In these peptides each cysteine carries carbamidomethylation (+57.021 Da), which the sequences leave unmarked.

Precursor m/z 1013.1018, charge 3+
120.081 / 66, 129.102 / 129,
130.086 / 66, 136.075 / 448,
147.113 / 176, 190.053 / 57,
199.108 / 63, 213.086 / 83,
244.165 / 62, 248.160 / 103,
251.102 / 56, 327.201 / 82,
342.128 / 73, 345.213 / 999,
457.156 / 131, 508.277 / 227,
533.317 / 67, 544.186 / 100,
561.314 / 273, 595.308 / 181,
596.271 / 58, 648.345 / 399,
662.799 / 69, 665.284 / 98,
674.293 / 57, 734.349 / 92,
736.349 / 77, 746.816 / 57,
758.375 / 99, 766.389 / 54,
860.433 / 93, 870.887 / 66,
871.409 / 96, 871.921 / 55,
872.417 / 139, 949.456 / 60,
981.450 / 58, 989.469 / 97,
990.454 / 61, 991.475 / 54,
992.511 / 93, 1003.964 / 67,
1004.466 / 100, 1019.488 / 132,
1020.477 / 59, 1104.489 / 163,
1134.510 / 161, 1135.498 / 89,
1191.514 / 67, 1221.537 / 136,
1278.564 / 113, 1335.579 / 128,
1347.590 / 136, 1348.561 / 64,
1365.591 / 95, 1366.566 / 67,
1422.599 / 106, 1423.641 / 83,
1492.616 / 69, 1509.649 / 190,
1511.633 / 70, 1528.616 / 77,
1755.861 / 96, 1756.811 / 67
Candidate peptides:
1) GRFSISPDEDSSSYSSNSDFNYSYPTK (confidence 0.99)
Calculated mass: 3036.2897 Da
Organism: Homo sapiens
Observed mass: 3036.284 Da
Peaks accounted for:
mz,ion
147.113,y(1)
248.160,y(2)
345.213,y(3)
508.277,y(4)
595.308,y(5)
758.375,y(6)
872.417,y(7)
1019.488,y(8)
1134.510,y(9)
1221.537,y(10)
1335.579,y(11)
1422.599,y(12)
1509.649,y(13)
561.314,b(5)
648.345,b(6)
860.433,b(8)
989.469,b(9)
1104.489,b(10)
1191.514,b(11)
596.271,b(11)(2+)
1278.564,b(12)
1365.591,b(13)
129.102,y(1)-18
130.086,y(1)-17
327.201,y(3)-18
1492.616,y(13)-17
746.816,y(13)-17(2+)
1347.590,b(13)-18
1348.561,b(13)-17
674.293,b(13)-18(2+)
1511.633,b(14)-17
533.317,a(5)
199.108,int PT
213.086,int PD
251.102,int SY
342.128,int PDE
457.156,int PDED
544.186,int PDEDS
120.081,F immonium
136.075,Y immonium

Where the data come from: This one is from Homo sapiens. Sample details: material: cell line; strain: TYKNUCP. Ion dissociation was performed by HCD.